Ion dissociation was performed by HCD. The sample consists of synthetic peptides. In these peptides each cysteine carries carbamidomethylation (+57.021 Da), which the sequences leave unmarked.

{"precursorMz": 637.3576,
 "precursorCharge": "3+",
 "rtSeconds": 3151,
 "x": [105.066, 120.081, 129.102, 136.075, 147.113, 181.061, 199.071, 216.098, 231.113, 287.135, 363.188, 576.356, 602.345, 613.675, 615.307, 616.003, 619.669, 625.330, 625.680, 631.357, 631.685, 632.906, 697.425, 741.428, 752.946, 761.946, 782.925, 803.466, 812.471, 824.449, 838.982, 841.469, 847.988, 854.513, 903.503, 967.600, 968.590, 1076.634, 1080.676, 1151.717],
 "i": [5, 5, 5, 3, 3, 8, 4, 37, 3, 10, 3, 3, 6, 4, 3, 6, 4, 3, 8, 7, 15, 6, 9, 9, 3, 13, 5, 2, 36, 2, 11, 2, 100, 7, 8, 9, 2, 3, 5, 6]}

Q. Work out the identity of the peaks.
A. 147.11 = y1; 363.19 = y3; 741.43 = y6; 854.51 = y7; 967.60 = y8; 1080.68 = y9; 1151.72 = y10; 576.36 = y10++; 632.91 = y11++; 697.43 = y12++; 761.95 = y13++; 812.47 = y14++; 847.99 = y15++; 216.10 = b2; 287.14 = b3; 129.10 = y1-H2O; 752.95 = y13-H2O++; 803.47 = y14-H2O++; 838.98 = y15-H2O++; 903.50 = y16-NH3++; 199.07 = b2-NH3; 631.36 = parent-H2O+++; 631.69 = parent-NH3+++

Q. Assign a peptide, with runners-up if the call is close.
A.
* SQATEELAILIHKLSEK 0.99